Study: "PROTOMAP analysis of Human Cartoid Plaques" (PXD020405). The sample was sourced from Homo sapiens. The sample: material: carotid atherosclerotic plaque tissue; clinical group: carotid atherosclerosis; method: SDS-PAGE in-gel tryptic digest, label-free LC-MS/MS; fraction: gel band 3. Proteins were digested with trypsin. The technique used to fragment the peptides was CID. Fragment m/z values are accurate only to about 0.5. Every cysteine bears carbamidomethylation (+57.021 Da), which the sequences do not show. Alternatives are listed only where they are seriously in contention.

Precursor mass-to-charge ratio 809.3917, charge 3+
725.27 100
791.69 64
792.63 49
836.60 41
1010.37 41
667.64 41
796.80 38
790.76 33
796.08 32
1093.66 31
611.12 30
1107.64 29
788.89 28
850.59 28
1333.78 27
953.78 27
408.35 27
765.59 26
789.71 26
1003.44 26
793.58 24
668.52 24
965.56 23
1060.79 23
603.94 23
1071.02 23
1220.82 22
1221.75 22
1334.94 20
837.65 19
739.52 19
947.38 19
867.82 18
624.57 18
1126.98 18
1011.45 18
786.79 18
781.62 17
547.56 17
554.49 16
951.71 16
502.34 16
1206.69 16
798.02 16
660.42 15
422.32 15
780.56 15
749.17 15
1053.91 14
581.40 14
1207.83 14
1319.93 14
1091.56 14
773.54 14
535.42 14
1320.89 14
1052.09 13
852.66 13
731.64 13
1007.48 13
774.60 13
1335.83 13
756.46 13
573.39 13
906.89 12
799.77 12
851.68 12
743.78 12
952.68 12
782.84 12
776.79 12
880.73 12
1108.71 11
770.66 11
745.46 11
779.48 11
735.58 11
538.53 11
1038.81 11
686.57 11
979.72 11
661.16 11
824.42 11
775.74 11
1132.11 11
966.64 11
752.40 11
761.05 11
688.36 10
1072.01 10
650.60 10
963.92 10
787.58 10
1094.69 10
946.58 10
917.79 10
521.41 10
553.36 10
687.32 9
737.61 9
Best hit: VSVLCQE(me)NYLIQEGEEITCK
Match confidence: moderate, 70%
Close rivals: VSVLCQENYLIQE(me)GEEITCK (very weak, 5%)
Measured neutral mass: 2425.153 Da
Assigned peaks under the best match:
  408.35 y3
  521.41 y4
  603.94 y10 2+
  611.12 b10 2+
  660.42 y11 2+
  667.64 b11 2+
  731.64 b12 2+
  779.48 y6
  796.08 b13 2+
  836.60 y7
  837.65 y7 isotope
  953.78 b16 2+
  965.56 y8
  966.64 y8 isotope
  1010.37 b17 2+
  1060.79 b18 2+
  1093.66 y9
  1094.69 y9 isotope
  1107.64 b9
  1108.71 b9 isotope
  1206.69 y10
  1207.83 y10 isotope
  1220.82 b10
  1221.75 b10 isotope
  1333.78 b11
  1334.94 b11 isotope